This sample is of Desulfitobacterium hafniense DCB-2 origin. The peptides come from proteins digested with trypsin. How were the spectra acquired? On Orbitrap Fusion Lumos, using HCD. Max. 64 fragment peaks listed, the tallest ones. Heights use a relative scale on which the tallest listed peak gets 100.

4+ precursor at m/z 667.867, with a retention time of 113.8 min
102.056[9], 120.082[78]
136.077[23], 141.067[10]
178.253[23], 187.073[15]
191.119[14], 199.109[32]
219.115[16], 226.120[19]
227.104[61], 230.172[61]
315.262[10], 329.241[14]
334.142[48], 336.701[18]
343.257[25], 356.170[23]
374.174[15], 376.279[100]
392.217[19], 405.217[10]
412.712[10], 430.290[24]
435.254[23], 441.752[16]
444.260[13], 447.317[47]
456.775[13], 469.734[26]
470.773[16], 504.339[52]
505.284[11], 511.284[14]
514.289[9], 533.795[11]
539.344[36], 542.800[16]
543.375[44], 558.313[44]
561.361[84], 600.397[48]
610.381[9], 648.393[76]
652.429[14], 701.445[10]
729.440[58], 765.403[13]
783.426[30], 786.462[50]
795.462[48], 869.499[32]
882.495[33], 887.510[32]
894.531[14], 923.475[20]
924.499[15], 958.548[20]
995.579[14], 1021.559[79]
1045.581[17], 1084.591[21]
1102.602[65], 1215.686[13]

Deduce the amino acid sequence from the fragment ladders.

In neutral form, the 4+ precursor at m/z 667.867 has a mass of 2667.439 Da.

y ions: C-terminus first, starting mass water plus a proton (19.018):
y1 376.279: +357.261 = K(+229.16)
y2 447.317: +71.038 = A
y3 504.339: +57.022 = G
y4 561.361: +57.022 = G
y5 648.393: +87.032 = S
y6 795.462: +147.069 = F
y7 924.499: +129.037 = E
y8 1021.559: +97.060 = P
Delta (MH+ - last y): 1646.89 = unidentified residues

The b-ion series, read from the N-terminus, with a start of 1.007 (one proton):
b1 329.241: +328.234 = V with the terminal +229.16
b2 430.290: +101.049 = T
b3 543.375: +113.085 = L/I
b4 600.397: +57.022 = G
b5 729.440: +129.043 = E
b6 786.462: +57.022 = G
b7 887.510: +101.048 = T
b8 958.548: +71.038 = A
b9 1045.581: +87.033 = S
b10 1102.602: +57.021 = G
b11 1215.686: +113.084 = L/I

From b 1215.686, y 1021.559 and the neutral mass: 432.21 = unidentified residues

What the steps support is (tmt)-VTLGEGTASGL[432.21 Da]PEFSGGAK(tmt); they leave the rest open. Any L could be I.

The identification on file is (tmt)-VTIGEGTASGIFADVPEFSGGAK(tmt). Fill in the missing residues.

FADV accounts for the 432.21 gap (calc. 432.201).
The peptide's calculated mass is 2667.416 Da.

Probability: 0.99
Assigned peaks:
* 102.056 = immonium E
* 120.082 = immonium F
* 187.073 = internal-GE
* 191.119 = internal-FA-CO
* 199.109 = internal-PE-CO
* 219.115 = internal-FA
* 227.104 = internal-PE
* 230.172 = whole tag
* 329.241 = b1
* 334.142 = internal-FAD
* 374.174 = internal-PEF
* 376.279 = y1
* 405.217 = internal-SGIF
* 430.290 = b2
* 447.317 = y2
* 504.339 = y3
* 511.284 = y8++
* 543.375 = b3
* 561.361 = y4
* 600.397 = b4
* 648.393 = y5
* 701.445 = a5
* 729.440 = b5
* 786.462 = b6
* 795.462 = y6
* 869.499 = b7-H2O
* 887.510 = b7
* 924.499 = y7
* 958.548 = b8
* 1021.559 = y8
* 1045.581 = b9
* 1084.591 = b10-H2O
* 1102.602 = b10
* 1215.686 = b11